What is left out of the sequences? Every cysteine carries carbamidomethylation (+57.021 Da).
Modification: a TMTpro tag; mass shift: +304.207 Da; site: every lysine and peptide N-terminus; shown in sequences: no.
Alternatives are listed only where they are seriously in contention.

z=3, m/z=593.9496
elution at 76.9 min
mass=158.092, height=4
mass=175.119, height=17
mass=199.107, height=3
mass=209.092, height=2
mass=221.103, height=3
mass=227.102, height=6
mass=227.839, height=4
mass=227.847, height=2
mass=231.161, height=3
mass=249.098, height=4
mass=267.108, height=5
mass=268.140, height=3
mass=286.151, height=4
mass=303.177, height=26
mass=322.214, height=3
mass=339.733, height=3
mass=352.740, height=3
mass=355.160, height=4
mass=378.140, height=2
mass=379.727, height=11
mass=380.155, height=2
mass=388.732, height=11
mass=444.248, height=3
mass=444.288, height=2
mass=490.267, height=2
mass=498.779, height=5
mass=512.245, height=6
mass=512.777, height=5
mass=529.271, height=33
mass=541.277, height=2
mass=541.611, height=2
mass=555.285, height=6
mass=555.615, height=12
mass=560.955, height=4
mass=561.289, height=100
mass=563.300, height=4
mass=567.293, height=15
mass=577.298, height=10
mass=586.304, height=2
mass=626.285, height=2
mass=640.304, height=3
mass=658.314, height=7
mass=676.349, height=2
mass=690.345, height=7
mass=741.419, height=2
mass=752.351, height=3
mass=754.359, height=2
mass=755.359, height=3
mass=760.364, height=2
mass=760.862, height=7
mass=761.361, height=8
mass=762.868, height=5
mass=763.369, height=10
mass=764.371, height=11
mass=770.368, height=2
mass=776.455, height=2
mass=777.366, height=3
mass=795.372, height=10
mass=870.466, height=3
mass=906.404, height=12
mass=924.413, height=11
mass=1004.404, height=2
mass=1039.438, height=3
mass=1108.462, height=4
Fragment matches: 175.12 [y1 +R], 303.18 [y2 +Q], 529.27 [y4 +PE], 658.31 [y5 +E], 795.37 [y6 +H], 924.41 [y7 +E], 1039.44 [y8 +D], 231.16 [b1^2 +R], 626.29 [b7^2], 158.09 [y1-NH3], 286.15 [y2-NH3], 512.25 [y4-NH3], 640.30 [y5-H2O], 777.37 [y6-H2O], 906.40 [y7-H2O], 1108.46 [y9-H3PO4], 322.21 [b3-H3PO4^2], 379.73 [b4-H3PO4^2], 444.25 [b5-H3PO4^2], 512.78 [b6-H3PO4^2], 577.30 [b7-H3PO4^2], 690.35 [b9-H3PO4^2], 561.29 [p-H3PO4^3], 199.11 [int. EP-CO], 209.09 [int. EP-H2O], 227.10 [int. EP], 249.10 [int. EH-H2O], 267.11 [int. EH], 355.16 [int. PEQ]
Suggested sequence: RLS[Phospho]DEHEPEQR
Assignment confidence: 0.99
Modifications: phosphorylation on S3
Formula: C64[13C]7H116N21[15N]2O28P
Error: -0.2 ppm
Matched intensity: 67%
Bond coverage: 8 of 10
Organism: Homo sapiens
Order not fixed by the main ion series: L2-S3, P8-E9

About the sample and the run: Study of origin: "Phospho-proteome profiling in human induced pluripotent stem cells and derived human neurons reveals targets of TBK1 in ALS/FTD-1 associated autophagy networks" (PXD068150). Material from Homo sapiens was analysed. Sample conditions: method: TMTpro 18-plex, Orbitrap HCD MS2. Enzyme used for proteolysis: trypsin. Fragmentation = HCD.